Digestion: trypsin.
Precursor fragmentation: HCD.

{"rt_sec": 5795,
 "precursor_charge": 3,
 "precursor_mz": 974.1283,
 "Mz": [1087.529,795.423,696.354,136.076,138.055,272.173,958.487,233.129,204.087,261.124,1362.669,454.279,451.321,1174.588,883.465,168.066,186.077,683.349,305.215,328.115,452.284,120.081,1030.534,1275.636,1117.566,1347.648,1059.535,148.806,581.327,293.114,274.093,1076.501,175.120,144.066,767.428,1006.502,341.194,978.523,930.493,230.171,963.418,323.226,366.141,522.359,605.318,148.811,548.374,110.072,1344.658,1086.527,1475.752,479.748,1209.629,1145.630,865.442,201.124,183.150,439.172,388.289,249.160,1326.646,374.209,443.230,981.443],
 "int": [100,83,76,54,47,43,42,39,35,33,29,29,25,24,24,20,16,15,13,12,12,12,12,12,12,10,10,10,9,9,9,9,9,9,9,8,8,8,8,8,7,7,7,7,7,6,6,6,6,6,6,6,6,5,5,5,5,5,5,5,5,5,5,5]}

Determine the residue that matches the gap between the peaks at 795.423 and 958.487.
The step is 163.064; tyrosine (Y) has residue mass 163.063 and matches it.

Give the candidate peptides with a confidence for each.
[TMTpro]-FEDVYEPYISTGSFSINDLS[Phospho]PR
Match probability: 0.99

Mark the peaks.
  175.120 y1
  272.173 y2
  439.172 y3
  981.443 y8
  452.284 b1
  581.327 b2
  696.354 b3
  795.423 b4
  958.487 b5
  1087.529 b6
  1347.648 b8
  341.194 y3-H3PO4
  454.279 y4-H3PO4
  683.349 y6-H3PO4
  883.465 y8-H3PO4
  1030.534 y9-H3PO4
  1117.566 y10-H3PO4
  1174.588 y11-H3PO4
  1275.636 y12-H3PO4
  1362.669 y13-H3PO4
  1475.752 y14-H3PO4
  767.428 a4
  930.493 a5
  1059.535 a6
  201.124 int IS
  233.129 int PY-CO
  261.124 int PY
  293.114 int YE
  374.209 int PYI
  120.081 F immonium
  136.076 Y immonium
  305.215 tag ion

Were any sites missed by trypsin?
No site was missed.